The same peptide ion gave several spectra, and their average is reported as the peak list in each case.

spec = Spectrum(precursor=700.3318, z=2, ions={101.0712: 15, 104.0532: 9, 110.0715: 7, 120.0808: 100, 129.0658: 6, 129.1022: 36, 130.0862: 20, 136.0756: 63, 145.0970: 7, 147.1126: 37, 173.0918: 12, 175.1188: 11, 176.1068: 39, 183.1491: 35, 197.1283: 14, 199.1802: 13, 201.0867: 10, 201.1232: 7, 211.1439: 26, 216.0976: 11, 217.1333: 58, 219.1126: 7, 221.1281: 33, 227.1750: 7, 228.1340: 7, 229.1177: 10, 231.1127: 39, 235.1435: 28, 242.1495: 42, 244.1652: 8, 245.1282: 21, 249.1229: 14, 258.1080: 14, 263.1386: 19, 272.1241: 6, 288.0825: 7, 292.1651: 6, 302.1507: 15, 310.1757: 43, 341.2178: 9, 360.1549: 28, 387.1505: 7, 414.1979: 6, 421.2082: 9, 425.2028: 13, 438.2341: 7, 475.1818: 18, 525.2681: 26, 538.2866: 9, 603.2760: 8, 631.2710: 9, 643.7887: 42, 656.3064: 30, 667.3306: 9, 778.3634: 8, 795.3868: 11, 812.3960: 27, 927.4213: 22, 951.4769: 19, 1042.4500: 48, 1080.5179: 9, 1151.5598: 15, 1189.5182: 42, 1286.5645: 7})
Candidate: LPFDDGVMSQYK, almost certain
Chemical formula: C63H94N14O20S; Calculated monoisotopic mass: 1398.6490 Da; Intensity explained: 66%; Backbone bonds with an ion: 10 of 11; Protein's organism: Escherichia coli
Interpreted peaks:
* 120.08 = immonium F
* 136.08 = immonium Y
* 217.13 = int PF-CO
* 1042.45 = y9
* 310.18 = y2
* 1189.52 = y10
* 643.79 = y11^2
* 231.11 = int VM
* 147.11 = y1
* 129.10 = y1-H2O
* 183.15 = a2
* 656.31 = y5
* 360.15 = int PFD
* 812.40 = y7
* 211.14 = b2
* 525.27 = y4
* 927.42 = y8
* 245.13 = int PF
* 130.09 = y1-NH3
* 475.18 = int PFDD
* 101.07 = immonium Q
* 216.10 = int SQ
* 421.21 = y3-NH3
* 104.05 = immonium M
* 631.27 = int PFDDGV
* 438.23 = y3
* 1286.56 = y11
* 288.08 = int DDG
* 387.15 = int DDGV
* 272.12 = int DGV
* 292.17 = y2-H2O

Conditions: Organism: Escherichia coli. Peptide fragmentation: HCD.